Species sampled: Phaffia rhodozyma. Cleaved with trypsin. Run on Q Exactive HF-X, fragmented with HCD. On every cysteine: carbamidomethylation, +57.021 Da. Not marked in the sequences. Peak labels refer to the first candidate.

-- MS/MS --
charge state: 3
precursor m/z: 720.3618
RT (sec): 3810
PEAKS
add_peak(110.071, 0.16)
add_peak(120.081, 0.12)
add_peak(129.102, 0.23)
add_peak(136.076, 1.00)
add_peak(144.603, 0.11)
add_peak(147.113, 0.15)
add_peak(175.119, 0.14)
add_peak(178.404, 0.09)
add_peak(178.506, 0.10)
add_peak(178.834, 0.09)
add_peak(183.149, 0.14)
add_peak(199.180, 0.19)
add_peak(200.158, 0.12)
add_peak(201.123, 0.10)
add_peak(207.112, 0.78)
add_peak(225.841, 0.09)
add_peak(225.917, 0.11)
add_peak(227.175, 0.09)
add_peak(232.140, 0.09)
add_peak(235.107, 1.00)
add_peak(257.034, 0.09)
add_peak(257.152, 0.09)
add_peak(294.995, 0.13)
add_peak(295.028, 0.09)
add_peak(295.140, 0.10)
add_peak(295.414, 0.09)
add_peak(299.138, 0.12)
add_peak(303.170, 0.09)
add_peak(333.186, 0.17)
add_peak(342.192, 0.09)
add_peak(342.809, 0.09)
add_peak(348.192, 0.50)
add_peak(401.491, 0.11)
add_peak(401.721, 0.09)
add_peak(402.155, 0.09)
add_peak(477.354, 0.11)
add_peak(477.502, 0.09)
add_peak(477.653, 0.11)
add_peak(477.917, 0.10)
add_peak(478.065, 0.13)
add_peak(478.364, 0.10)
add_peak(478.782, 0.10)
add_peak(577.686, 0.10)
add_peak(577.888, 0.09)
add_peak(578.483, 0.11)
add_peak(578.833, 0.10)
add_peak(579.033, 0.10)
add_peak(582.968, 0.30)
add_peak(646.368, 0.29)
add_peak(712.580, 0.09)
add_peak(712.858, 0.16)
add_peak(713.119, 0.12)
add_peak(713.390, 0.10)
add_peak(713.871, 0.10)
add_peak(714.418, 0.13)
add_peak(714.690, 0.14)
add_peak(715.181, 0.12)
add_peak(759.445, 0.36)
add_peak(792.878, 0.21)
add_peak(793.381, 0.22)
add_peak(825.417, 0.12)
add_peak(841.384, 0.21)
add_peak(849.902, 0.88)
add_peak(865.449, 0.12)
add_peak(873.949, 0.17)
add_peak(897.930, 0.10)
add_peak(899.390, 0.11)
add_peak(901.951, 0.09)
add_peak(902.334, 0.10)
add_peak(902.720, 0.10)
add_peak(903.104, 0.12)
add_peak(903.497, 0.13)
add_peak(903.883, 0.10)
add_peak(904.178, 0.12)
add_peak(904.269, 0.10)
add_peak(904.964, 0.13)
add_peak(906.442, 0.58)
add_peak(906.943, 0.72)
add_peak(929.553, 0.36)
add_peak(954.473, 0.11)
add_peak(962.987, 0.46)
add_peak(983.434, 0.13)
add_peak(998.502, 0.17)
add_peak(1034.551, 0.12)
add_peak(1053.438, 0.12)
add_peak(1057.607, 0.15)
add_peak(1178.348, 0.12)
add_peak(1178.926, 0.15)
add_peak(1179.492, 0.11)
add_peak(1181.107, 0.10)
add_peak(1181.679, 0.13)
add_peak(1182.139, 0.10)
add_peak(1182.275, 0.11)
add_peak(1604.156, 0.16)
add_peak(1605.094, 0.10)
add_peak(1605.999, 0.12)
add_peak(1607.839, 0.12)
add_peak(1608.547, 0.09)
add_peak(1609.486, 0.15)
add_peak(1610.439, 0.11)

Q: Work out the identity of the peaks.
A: y1 +R 175.119, y2 +G 232.140, y3 +T 333.186, y5 +AK[+114.0429] 646.368, y6 +L 759.445, y8 +GI 929.553, y9 +Q 1057.607, y12²⁺ +DDH 712.858, y14²⁺ +NC 849.902, y15²⁺ +L 906.442, y16²⁺ +L 962.987, y17²⁺ +A 998.502, b2 +YA 235.107, b3 +L 348.192, b14²⁺ 792.878, y14-NH3²⁺ 841.384, y15-NH3²⁺ 897.930, y16-NH3²⁺ 954.473, a2 207.112, p-NH3³⁺ 714.690, LL-CO internal 199.180, LL internal 227.175, H immonium 110.071, Y immonium 136.076, b14²⁺ 13C 793.381, y15²⁺ 13C 906.943

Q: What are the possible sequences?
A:
1. YALLNCDDHQGILAK[+114.0429]TGR	99%